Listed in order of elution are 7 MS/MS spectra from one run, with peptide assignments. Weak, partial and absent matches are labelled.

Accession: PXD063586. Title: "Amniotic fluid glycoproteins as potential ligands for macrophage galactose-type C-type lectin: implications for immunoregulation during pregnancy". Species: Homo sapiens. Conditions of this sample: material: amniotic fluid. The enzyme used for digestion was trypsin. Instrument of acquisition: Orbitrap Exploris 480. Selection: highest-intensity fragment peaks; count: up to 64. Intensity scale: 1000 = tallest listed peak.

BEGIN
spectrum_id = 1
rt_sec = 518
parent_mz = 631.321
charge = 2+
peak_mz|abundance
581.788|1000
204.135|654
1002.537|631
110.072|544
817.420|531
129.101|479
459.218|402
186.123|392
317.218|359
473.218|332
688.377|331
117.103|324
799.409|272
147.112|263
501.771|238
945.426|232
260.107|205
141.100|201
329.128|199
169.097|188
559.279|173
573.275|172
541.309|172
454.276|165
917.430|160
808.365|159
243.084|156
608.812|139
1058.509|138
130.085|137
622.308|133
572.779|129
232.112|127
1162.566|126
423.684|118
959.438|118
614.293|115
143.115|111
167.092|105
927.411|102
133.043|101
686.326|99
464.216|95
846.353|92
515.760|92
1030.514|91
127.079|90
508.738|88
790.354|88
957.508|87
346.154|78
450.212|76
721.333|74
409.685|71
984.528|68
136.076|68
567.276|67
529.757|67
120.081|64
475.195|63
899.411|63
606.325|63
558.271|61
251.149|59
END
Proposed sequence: VC(+57.02)K(+57.02)EFSHLGK
How sure: 75%
Marked peaks: 110.072 is imm H, 120.081 is imm F, 129.101 is y1-18, 130.085 is y1-17, 133.043 is imm C(cam), 147.112 is y1, 186.123 is y2-18, 204.135 is y2, 232.112 is a2, 251.149 is internal HL, 260.107 is b2, 317.218 is y3, 346.154 is internal C(+57.02)K(+57.02), 454.276 is y4, 464.216 is b7-18^2+, 473.218 is b7^2+, 475.195 is internal C(+57.02)K(+57.02)E, 501.771 is y8^2+, 529.757 is b8^2+, 541.309 is y5, 558.271 is b9^2+, 572.779 is y9-18^2+, 573.275 is y9-17^2+, 581.788 is y9^2+, 688.377 is y6, 721.333 is b5, 790.354 is b6-18, 799.409 is y7-18, 808.365 is b6, 817.420 is y7, 917.430 is a7, 927.411 is b7-18, 945.426 is b7, 984.528 is y8-18, 1002.537 is y8, 1030.514 is a8, 1058.509 is b8, 1162.566 is y9

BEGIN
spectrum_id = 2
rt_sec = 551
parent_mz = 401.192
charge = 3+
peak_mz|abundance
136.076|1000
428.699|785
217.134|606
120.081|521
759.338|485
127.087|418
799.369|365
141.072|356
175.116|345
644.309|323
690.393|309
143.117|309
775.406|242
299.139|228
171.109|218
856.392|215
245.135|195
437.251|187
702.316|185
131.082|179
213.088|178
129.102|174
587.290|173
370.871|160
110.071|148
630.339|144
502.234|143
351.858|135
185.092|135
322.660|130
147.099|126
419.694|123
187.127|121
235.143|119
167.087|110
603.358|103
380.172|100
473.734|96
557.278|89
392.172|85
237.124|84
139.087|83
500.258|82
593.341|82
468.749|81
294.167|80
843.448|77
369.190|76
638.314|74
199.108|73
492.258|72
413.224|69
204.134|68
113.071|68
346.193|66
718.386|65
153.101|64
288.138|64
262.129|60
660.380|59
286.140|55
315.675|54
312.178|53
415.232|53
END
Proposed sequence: TPFPD(+57.02)SSTHR
How sure: 55%
Marked peaks: 110.071 is imm H, 120.081 is imm F, 199.108 is b2, 294.167 is y2-18, 312.178 is y2, 380.172 is y6^2+, 413.224 is y3, 419.694 is y7-18^2+, 428.699 is y7^2+, 500.258 is y4, 502.234 is y8^2+, 587.290 is y5, 702.316 is b6, 759.338 is y6, 856.392 is y7

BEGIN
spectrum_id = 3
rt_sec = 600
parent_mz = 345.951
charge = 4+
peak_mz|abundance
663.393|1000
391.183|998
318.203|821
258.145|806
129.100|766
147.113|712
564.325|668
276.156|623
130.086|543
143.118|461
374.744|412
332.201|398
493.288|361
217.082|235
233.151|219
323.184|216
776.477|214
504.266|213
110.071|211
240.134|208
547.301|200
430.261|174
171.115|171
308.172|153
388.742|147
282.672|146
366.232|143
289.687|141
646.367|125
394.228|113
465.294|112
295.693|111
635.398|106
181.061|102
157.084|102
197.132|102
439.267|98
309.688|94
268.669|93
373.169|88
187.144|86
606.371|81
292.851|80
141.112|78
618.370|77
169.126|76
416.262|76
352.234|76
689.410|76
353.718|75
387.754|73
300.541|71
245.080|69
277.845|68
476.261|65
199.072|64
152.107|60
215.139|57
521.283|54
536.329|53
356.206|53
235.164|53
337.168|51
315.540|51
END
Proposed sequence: AVHK(+57.02)AVLTIDEK
How sure: 45%
Competing matches: (+57.02)-AVHKAVLTIDEK [20%]; AVH(+57.02)KAVLTIDEK [5%]
Marked peaks for the leading candidate: 110.071 is imm H, 130.086 is y1-17, 143.118 is a2, 147.113 is y1, 171.115 is b2, 187.144 is internal LT-28, 215.139 is internal LT, 258.145 is y2-18, 276.156 is y2, 308.172 is b3, 323.184 is internal HK(+57.02), 332.201 is b6^2+, 373.169 is y3-18, 388.742 is b7^2+, 391.183 is y3, 430.261 is b8-18^2+, 439.267 is b8^2+, 465.294 is a4, 476.261 is b4-17, 493.288 is b4, 504.266 is y4, 536.329 is a5, 547.301 is b5-17, 564.325 is b5, 635.398 is a6, 646.367 is b6-17, 663.393 is b6, 776.477 is b7

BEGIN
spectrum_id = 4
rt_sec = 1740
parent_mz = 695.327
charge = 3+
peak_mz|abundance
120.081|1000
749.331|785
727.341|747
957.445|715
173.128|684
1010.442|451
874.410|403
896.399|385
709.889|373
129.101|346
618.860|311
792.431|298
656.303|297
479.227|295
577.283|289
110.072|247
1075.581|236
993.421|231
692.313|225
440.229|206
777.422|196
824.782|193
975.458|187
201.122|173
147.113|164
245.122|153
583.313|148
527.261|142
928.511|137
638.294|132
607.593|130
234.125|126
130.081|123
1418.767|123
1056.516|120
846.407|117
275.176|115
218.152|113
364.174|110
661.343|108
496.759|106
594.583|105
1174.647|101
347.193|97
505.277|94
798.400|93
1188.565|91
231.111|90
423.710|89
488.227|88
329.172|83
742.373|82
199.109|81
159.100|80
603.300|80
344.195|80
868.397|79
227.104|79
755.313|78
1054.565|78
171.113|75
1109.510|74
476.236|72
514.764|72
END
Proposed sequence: (+26.02)-LYHSEAFTVNFGDTEEAK
How sure: 85%
Modified residues: an acetaldehyde adduct on the N-terminus; Intensity explained: 61%; Order not shown by the fragments: L1-H3
Marked peaks: 110.072 is imm H, 120.081 is imm F, 129.101 is y1-18, 147.113 is y1, 201.122 is y2-17, 218.152 is y2, 275.176 is a2, 347.193 is y3, 364.174 is b6^2+, 440.229 is b3, 476.236 is y4, 479.227 is b8-18^2+, 527.261 is b4, 577.283 is y5, 638.294 is b5-18, 656.303 is b5, 692.313 is y6, 727.341 is b6, 749.331 is y7, 874.410 is b7, 896.399 is y8, 957.445 is b8-18, 975.458 is b8, 993.421 is y9-17, 1010.442 is y9, 1056.516 is b9-18, 1109.510 is y10, 1188.565 is b10

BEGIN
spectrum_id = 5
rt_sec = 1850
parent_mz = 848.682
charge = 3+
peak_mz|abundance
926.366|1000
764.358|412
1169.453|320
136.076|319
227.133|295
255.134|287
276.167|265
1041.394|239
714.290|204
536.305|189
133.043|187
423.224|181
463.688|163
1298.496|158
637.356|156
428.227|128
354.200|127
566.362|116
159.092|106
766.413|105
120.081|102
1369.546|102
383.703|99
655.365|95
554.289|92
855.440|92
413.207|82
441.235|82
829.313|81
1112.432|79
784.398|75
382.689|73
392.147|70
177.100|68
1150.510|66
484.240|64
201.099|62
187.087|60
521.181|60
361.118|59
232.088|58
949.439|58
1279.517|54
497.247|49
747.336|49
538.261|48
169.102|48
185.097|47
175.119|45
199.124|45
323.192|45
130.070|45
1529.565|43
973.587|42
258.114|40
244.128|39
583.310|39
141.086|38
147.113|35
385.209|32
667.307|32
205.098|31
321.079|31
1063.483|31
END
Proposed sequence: (+26.02)-EVVSLTEAC(+57.02)C(+57.02)AEGADPDC(+57.02)YDTR
How sure: 90%
Modified residues: an acetaldehyde adduct on the N-terminus, carbamidomethylation on C9, carbamidomethylation on C10 and carbamidomethylation on C18; Intensity explained: 59%; Order not shown by the fragments: E1-V2, L5-T6, E7-A8, C18-D20
Marked peaks: 133.043 is imm C(cam), 136.076 is imm Y, 175.119 is y1, 255.134 is b2, 276.167 is y2, 354.200 is b3, 361.118 is internal EAC(+57.02), 423.224 is b4-18, 441.235 is b4, 463.688 is y7^2+, 536.305 is b5-18, 637.356 is b6-18, 655.365 is b6, 714.290 is y5, 829.313 is y6, 855.440 is b8, 926.366 is y7, 1041.394 is y8, 1112.432 is y9, 1169.453 is y10, 1298.496 is y11, 1369.546 is y12, 1529.565 is y13

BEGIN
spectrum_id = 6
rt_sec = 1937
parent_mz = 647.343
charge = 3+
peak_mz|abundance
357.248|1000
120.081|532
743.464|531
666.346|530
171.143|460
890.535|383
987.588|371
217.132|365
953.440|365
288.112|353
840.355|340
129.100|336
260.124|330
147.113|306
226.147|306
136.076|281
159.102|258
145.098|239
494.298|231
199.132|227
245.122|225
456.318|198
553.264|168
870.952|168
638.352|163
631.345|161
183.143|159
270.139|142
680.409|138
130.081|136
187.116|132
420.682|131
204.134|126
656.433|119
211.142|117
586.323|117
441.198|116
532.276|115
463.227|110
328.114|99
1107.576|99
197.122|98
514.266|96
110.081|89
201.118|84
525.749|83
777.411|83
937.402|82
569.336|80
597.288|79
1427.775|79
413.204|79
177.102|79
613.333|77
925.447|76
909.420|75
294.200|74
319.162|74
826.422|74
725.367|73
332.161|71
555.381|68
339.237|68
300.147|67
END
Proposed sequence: (+26.02)-TC(+57.02)PKPDDLPFSTVVPLK
How sure: 85%
Modified residues: an acetaldehyde adduct on the N-terminus and carbamidomethylation on C2; Intensity explained: 49%; Order not shown by the fragments: T1-K4, P5-D7, P15-L16
Marked peaks: 120.081 is imm F, 147.113 is y1, 328.114 is internal PDD, 332.161 is internal PFS, 339.237 is y3-18, 357.248 is y3, 420.682 is b7^2+, 441.198 is internal PDDL, 456.318 is y4, 494.298 is y9^2+, 525.749 is b9^2+, 532.276 is internal PFSTV, 553.264 is internal PKPDD, 555.381 is y5, 631.345 is internal PFSTVV, 656.433 is y6, 666.346 is internal PKPDDL, 743.464 is y7, 840.355 is b7, 890.535 is y8, 925.447 is a8, 953.440 is b8, 987.588 is y9, 1427.775 is y13

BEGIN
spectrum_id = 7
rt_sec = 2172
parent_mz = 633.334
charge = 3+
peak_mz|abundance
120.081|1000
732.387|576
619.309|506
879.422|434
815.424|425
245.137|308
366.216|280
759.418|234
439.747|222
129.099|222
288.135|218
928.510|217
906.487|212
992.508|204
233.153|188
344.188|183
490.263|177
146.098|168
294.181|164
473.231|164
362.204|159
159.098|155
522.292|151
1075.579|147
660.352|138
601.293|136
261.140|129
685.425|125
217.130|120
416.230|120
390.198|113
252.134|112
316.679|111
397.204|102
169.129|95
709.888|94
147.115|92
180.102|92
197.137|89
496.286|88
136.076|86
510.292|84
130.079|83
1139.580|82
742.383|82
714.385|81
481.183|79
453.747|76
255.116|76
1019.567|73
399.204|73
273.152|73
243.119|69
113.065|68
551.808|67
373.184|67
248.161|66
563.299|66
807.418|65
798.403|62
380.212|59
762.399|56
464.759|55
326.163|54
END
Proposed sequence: (+26.02)-FNKPFVFLM(+15.99)IEQNTK
How sure: 70%
Marked peaks: 120.081 is imm F, 146.098 is a1, 147.115 is y1, 248.161 is y2, 288.135 is b2, 344.188 is y3-18, 362.204 is y3, 380.212 is b6^2+, 399.204 is b3-17, 416.230 is b3, 453.747 is b7^2+, 473.231 is y4-17, 490.263 is y4, 510.292 is b8^2+, 601.293 is y5-18, 619.309 is y5, 660.352 is b5, 714.385 is y6-18, 732.387 is y6, 742.383 is b6-17, 759.418 is b6, 815.424 is y7-64, 879.422 is y7, 906.487 is b7, 928.510 is y8-64, 992.508 is y8, 1019.567 is b8, 1075.579 is y9-64, 1139.580 is y9